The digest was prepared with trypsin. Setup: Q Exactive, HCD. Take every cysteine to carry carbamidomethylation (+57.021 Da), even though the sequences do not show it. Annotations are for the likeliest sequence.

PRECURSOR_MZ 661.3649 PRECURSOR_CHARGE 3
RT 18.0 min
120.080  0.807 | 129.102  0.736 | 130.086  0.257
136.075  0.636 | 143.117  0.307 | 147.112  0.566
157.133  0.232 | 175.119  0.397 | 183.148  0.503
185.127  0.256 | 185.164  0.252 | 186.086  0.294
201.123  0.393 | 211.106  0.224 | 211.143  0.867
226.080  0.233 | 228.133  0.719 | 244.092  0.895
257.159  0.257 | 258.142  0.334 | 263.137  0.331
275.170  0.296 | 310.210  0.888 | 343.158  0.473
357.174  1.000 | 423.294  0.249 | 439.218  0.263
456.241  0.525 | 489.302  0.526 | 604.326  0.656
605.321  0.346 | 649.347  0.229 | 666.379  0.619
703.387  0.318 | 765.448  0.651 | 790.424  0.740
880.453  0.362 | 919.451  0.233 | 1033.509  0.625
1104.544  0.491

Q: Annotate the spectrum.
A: 147.11 = y1; 275.17 = y2; 489.30 = y4; 604.33 = y5; 703.39 = y6; 790.42 = y7; 1033.51 = y9; 1104.54 = y10; 228.13 = b2; 357.17 = b3; 456.24 = b4; 666.38 = b6; 765.45 = b7; 129.10 = y1-H2O; 130.09 = y1-NH3; 257.16 = y2-H2O; 258.14 = y2-NH3; 211.11 = b2-NH3; 439.22 = b4-NH3; 649.35 = b6-NH3; 157.13 = int. IA-CO; 183.15 = int. PL-CO; 185.13 = int. IA; 186.09 = int. AN; 211.14 = int. PL; 226.08 = int. NE-H2O; 244.09 = int. NE; 310.21 = int. VPL; 343.16 = int. NEV; 423.29 = int. PLVI

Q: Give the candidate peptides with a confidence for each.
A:
1. INEVPLVIANESVDTLQK - 99%

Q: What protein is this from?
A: Large ribosomal subunit protein uL4 (rpl4, Q54Z69, Dictyostelium discoideum), residues 145 to 162.

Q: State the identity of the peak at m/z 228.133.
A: The peak at m/z 228.133 comes from b2, that is, the first 2 residues (IN), charge 1+.

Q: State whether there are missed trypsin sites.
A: Missed cleavages: none.

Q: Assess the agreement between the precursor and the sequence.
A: The calculated m/z equals 661.3650; accordingly, the error equals -0.2 ppm.